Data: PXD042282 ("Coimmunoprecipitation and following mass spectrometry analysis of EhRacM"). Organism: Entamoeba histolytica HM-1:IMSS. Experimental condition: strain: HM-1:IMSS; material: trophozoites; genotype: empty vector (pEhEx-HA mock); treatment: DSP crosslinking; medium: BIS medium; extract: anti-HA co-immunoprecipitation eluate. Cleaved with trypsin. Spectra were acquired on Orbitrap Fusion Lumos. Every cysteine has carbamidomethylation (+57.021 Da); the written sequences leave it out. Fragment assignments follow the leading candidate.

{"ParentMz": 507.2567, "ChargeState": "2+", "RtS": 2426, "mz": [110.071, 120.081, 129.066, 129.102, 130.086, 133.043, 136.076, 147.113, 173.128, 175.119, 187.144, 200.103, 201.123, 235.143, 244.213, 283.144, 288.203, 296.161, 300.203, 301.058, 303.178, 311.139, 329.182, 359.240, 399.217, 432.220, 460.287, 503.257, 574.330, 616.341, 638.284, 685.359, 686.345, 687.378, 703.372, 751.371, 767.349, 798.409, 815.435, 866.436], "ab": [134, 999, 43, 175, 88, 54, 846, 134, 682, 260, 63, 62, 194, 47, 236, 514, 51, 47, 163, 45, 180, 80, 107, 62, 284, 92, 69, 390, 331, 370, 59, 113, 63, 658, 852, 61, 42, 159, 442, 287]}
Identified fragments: 175.119 is y1 | 288.203 is y2 | 359.240 is y3 | 460.287 is y4 | 574.330 is y5 | 703.372 is y6 | 866.436 is y7 | 311.139 is b2 | 685.359 is y6-18 | 686.345 is y6-17 | 283.144 is a2 | 120.081 is immonium F | 136.076 is immonium Y
Top hit: FYENTAIR
Estimated confidence: confident
Other candidates: none
Mods: none
Monoisotopic mass: 1012.4978 Da
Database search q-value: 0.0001
Taxon: Entamoeba histolytica
Residues the ladder does not order: none